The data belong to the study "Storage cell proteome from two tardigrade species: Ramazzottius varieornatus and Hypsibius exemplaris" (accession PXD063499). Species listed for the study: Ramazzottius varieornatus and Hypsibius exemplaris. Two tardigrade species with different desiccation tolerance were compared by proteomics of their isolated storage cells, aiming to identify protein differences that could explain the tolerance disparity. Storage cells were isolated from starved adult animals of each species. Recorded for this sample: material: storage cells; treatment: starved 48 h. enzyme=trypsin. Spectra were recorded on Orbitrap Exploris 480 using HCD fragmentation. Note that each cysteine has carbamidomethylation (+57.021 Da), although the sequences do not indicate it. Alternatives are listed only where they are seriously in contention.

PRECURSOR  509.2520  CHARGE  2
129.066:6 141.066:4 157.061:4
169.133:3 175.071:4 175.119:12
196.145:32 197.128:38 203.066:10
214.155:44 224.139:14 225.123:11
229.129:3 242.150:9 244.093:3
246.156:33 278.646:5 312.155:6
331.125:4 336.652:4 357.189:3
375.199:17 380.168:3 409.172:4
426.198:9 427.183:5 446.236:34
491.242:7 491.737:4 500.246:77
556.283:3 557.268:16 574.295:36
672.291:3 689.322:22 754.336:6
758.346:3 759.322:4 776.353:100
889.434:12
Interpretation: QLSDQAEAR, probability 99%
Modifications: none
Calculated monoisotopic mass: 1016.4887 Da
Error: +0.7 ppm
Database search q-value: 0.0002
Order taken from the database: none
Fragment annotation: 175.071 [internal-SD-CO] | 175.119 [y1] | 203.066 [internal-SD] | 214.155 [a2] | 224.139 [b2-H2O] | 225.123 [b2-NH3] | 229.129 [y2-NH3] | 242.150 [b2] | 244.093 [internal-DQ] | 246.156 [y2] | 278.646 [y5-H2O^2] | 312.155 [b3-NH3] | 331.125 [internal-SDQ] | 336.652 [y6-NH3^2] | 357.189 [y3-H2O] | 375.199 [y3] | 380.168 [y7-NH3^2] | 426.198 [b4-H2O] | 427.183 [b4-NH3] | 446.236 [y4] | 500.246 [precursor-H2O^2] | 556.283 [y5-H2O] | 557.268 [y5-NH3] | 574.295 [y5] | 672.291 [y6-NH3] | 689.322 [y6] | 754.336 [b7-H2O] | 758.346 [y7-H2O] | 759.322 [y7-NH3] | 776.353 [y7] | 889.434 [y8]